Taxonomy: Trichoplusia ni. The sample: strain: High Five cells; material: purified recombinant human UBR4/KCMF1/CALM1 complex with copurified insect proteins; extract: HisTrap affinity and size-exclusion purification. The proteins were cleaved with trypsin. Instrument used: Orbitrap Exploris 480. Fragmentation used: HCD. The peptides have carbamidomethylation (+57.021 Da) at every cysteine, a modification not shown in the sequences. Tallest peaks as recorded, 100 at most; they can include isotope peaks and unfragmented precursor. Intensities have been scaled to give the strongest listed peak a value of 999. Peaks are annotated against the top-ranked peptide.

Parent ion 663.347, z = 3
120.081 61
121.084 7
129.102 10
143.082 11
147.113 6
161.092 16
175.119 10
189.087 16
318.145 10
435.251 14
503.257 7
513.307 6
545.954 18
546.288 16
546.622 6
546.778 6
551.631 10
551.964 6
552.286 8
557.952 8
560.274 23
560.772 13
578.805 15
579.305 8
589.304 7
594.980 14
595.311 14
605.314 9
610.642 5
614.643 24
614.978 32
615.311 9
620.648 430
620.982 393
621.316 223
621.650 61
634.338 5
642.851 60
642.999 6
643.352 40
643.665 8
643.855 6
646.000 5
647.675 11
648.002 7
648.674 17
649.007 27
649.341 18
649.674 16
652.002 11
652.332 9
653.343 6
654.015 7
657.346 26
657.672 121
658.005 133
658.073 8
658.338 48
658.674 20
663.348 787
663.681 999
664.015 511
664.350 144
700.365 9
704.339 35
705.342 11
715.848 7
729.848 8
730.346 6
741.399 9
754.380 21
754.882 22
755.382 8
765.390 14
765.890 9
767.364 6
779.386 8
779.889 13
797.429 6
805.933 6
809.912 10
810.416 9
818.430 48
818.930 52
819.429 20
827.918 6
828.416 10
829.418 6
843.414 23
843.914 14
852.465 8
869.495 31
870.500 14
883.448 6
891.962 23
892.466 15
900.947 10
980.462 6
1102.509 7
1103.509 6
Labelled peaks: 120.081 = F immonium | 121.084 = F immonium+i | 129.102 = y1-18 | 147.113 = y1 | 161.092 = a2 | 189.087 = b2 | 318.145 = b3-18 | 435.251 = y7^2 | 513.307 = y8^2 | 551.631 = y13^3 | 551.964 = y13^3+i | 560.274 = b9^2 | 560.772 = b9^2+i | 589.304 = b5 | 634.338 = y10-17^2 | 642.851 = y10^2 | 643.352 = y10^2+i | 643.855 = y10^2+2i | 657.346 = precursor-18^3 | 657.672 = precursor-17^3 | 658.005 = precursor-17^3+i | 658.338 = precursor-17^3+2i | 658.674 = precursor-17^3+3i | 663.348 = precursor^3 | 663.681 = precursor^3+i | 664.015 = precursor^3+2i | 664.350 = precursor^3+3i | 700.365 = y11^2 | 704.339 = b6 | 705.342 = b6+i | 729.848 = b12^2 | 730.346 = b12^2+i | 779.386 = b13^2 | 779.889 = b13^2+i | 818.430 = y13-17^2 | 818.930 = y13-17^2+i | 819.429 = y13-17^2+2i | 843.414 = b14^2 | 843.914 = b14^2+i | 852.465 = y7-17 | 869.495 = y7 | 870.500 = y7+i | 891.962 = y14-17^2 | 892.466 = y14-17^2+i | 1102.509 = b9-17 | 1103.509 = b9-17+i
Top hit: STFPRDMQRPQNVQRK, probability 0.99
Monoisotopic mass: 1987.0170 Da | Share of listed intensity explained: 68% | Bond coverage: 10 of 15 | Species: Trichoplusia ni | Order not shown by the fragments: S1-T2, P4-R5, M7-Q8, P10-N12